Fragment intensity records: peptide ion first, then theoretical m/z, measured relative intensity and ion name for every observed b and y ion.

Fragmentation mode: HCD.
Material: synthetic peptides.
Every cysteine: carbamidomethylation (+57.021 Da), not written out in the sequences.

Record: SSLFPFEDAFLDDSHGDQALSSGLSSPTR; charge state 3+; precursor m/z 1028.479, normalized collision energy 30
- 175.0713 -- 4 [b2]
- 175.1190 -- 4 [y1]
- 288.1554 -- 40 [b3]
- 373.2194 -- 7 [y3]
- 435.2238 -- 8 [b4]
- 460.2514 -- 4 [y4]
- 547.2834 -- 7 [y5]
- 717.3890 -- 8 [y7]
- 756.8737 -- 4 [y15^2+]
- 800.3897 -- 6 [y16^2+]
- 804.4210 -- 7 [y8]
- 857.9032 -- 6 [y17^2+]
- 891.4531 -- 17 [y9]
- 915.4166 -- 8 [y18^2+]
- 971.9587 -- 10 [y19^2+]
- 1004.5371 -- 10 [y10]
- 1045.4929 -- 12 [y20^2+]
- 1075.5742 -- 7 [y11]
- 1081.0115 -- 18 [y21^2+]
- 1138.5249 -- 17 [y22^2+]
- 1203.0463 -- 14 [y23^2+]
- 1276.5804 -- 12 [y24^2+]
- 1318.6598 -- 3 [y13]
- 1325.1068 -- 100 [y25^2+]
- 1375.6812 -- 11 [y14]
- 1398.6410 -- 10 [y26^2+]
- 1599.7721 -- 4 [y16]
- 1714.7991 -- 3 [y17]

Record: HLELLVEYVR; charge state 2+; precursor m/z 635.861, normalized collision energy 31
- 175.1190 -- 15 [y1]
- 251.1503 -- 62 [b2]
- 380.1928 -- 10 [b3]
- 437.2507 -- 9 [y3]
- 493.2769 -- 12 [b4]
- 566.2933 -- 6 [y4]
- 606.3610 -- 5 [b5]
- 665.3617 -- 13 [y5]
- 778.4457 -- 18 [y6]
- 891.5298 -- 27 [y7]
- 1020.5724 -- 100 [y8]
- 1133.6565 -- 40 [y9]

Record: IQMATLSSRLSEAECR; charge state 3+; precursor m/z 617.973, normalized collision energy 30
- 175.1190 -- 3 [y1]
- 242.1499 -- 17 [b2]
- 335.1496 -- 5 [y2]
- 535.2293 -- 2 [y4]
- 597.7802 -- 7 [y10^2+]
- 654.3223 -- 8 [y11^2+]
- 704.8461 -- 15 [y12^2+]
- 740.3646 -- 28 [y13^2+]
- 805.8849 -- 100 [y14^2+]
- 869.9142 -- 14 [y15^2+]

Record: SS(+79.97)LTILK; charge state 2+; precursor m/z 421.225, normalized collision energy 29
- 147.1128 -- 68 [y1]
- 237.6679 -- 1 [y4^2+]
- 255.0377 -- 9 [b2]
- 260.1969 -- 67 [y2]
- 294.2100 -- 2 [y5^2+]
- 373.2809 -- 31 [y3]
- 474.3286 -- 100 [y4]
- 587.4127 -- 22 [y5]
- 754.4110 -- 4 [y6]

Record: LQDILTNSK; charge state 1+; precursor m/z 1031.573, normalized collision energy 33
- 147.1128 -- 5 [y1]
- 234.1448 -- 16 [y2]
- 242.1499 -- 26 [b2]
- 348.1878 -- 29 [y3]
- 357.1768 -- 100 [b3]
- 449.2354 -- 65 [y4]
- 470.2609 -- 41 [b4]
- 562.3195 -- 42 [y5]
- 583.3450 -- 7 [b5]
- 675.4036 -- 20 [y6]
- 684.3926 -- 5 [b6]
- 790.4305 -- 16 [y7]
- 798.4356 -- 2 [b7]
- 885.4677 -- 3 [b8]
- 918.4891 -- 3 [y8]

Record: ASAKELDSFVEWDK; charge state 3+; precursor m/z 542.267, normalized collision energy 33
- 147.1128 -- 27 [y1]
- 159.0764 -- 22 [b2]
- 244.1292 -- 6 [b5^2+]
- 262.1397 -- 52 [y2]
- 338.6687 -- 9 [y5^2+]
- 358.2085 -- 4 [b4]
- 401.7007 -- 5 [b8^2+]
- 412.2029 -- 4 [y6^2+]
- 448.2191 -- 73 [y3]
- 487.2511 -- 14 [b5]
- 577.2617 -- 95 [y4]
- 600.3351 -- 16 [b6]
- 676.3301 -- 100 [y5]
- 698.3432 -- 7 [y11^2+]
- 715.3621 -- 21 [b7]
- 733.8618 -- 5 [y12^2+]
- 777.3777 -- 4 [y13^2+]
- 802.3941 -- 32 [b8]
- 823.3985 -- 17 [y6]
- 910.4305 -- 11 [y7]
- 949.4625 -- 16 [b9]
- 1025.4574 -- 6 [y8]
- 1138.5415 -- 4 [y9]
- 1267.5841 -- 5 [y10]

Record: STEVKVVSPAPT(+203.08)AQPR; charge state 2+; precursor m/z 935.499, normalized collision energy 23
- 272.1717 -- 5 [y2]
- 318.1296 -- 6 [b3]
- 417.1980 -- 21 [b4]
- 545.2930 -- 8 [b5]
- 644.3614 -- 59 [b6]
- 727.4041 -- 16 [y12^2+]
- 743.4298 -- 62 [b7]
- 776.9383 -- 21 [y13^2+]
- 830.4618 -- 53 [b8]
- 872.4472 -- 5 [y6]
- 1040.5371 -- 80 [y8]
- 1127.5691 -- 100 [y9]
- 1226.6376 -- 61 [y10]
- 1325.7059 -- 26 [y11]